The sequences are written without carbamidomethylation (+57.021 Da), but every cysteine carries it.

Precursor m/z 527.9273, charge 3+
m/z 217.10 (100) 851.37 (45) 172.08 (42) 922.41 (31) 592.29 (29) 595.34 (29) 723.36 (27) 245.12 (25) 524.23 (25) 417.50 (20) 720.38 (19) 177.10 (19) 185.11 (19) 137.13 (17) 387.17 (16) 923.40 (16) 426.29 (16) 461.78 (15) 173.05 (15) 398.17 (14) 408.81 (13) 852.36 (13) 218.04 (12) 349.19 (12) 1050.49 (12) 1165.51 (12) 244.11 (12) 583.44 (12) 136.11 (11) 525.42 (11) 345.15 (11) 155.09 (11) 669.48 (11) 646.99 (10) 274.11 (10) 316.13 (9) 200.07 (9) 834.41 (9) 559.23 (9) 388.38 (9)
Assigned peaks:
185.11	y1
387.17	y3
524.23	y4
595.34	y5
723.36	y6
851.37	y7
426.29	y7 2+
922.41	y8
461.78	y8 2+
1050.49	y10
1165.51	y11
583.44	y11 2+
669.48	y13 2+
245.12	b2
316.13	b3
834.41	y7-NH3
217.10	a2
525.42	y4 isotope
852.36	y7 isotope
923.40	y8 isotope
Ranked matches:
1) MLATDGAAQQAHTTR(+10) (confident)
Modified residues: a heavy SILAC label on R15
Calculated mass: 1580.7605 Da
Precursor mass error: -0.2 ppm
Share of listed intensity explained: 60%
From protein: KAT8 regulatory NSL complex subunit 2 (KANSL2, Q9H9L4)
Protein's organism: Homo sapiens

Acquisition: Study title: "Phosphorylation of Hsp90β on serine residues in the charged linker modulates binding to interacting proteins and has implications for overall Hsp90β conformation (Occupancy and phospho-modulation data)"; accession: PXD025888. The sample is from Homo sapiens. Instrument | Orbitrap Fusion. Low-resolution MS/MS; allow 0.5 m/z on fragment masses.